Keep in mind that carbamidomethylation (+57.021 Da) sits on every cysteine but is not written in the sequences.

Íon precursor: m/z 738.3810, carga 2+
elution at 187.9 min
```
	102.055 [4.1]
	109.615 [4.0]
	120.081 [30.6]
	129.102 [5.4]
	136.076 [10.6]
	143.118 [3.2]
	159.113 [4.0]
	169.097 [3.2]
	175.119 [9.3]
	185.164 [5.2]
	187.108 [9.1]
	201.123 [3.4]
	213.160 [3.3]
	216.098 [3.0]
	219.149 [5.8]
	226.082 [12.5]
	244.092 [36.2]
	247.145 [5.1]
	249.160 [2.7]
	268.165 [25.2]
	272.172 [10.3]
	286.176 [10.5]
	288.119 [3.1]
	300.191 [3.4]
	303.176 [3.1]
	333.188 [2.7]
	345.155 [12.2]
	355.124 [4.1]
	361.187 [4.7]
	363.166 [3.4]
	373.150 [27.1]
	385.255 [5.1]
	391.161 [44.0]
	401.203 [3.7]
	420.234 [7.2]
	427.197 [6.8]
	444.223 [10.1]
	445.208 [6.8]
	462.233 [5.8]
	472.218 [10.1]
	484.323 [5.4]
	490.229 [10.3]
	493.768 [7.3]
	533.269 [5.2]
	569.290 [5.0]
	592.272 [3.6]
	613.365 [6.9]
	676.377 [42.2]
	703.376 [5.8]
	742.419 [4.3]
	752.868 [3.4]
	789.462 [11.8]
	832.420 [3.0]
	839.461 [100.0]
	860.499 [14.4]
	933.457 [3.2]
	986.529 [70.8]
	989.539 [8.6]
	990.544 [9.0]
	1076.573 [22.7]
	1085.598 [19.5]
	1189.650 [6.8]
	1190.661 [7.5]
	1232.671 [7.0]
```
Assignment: ENFVFPEEVLPR - confident, 99%
Mods: none | Calculated monoisotopic mass: 1474.7456 Da | Intensity explained: 61% | Bond coverage: 9 of 11 | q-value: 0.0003 | Peptide ends: one end was not made by the enzyme
Annotation:
102.055  a1
120.081  immonium F
175.119  y1
185.164  int(VL-CO)
213.160  int(VL)
216.098  a2
219.149  int(FV-CO)
226.082  b2-H2O
244.092  b2
247.145  int(FV)
272.172  y2
361.187  int(NFV)
363.166  a3
373.150  b3-H2O
385.255  y3
391.161  b3
420.234  y7^2
462.233  a4
472.218  b4-H2O
484.323  y4
490.229  b4
493.768  y8^2
613.365  y5
839.461  y7
986.529  y8
1085.598  y9
1232.671  y10

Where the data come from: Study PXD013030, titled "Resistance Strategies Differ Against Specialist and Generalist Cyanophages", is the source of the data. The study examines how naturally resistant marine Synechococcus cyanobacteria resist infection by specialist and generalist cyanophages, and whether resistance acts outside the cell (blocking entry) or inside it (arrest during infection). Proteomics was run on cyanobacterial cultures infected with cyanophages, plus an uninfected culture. The sample: organism: Synechococcus; treatment: cyanophage infection. enzyme=trypsin. Data were collected with HCD fragmentation on Q Exactive.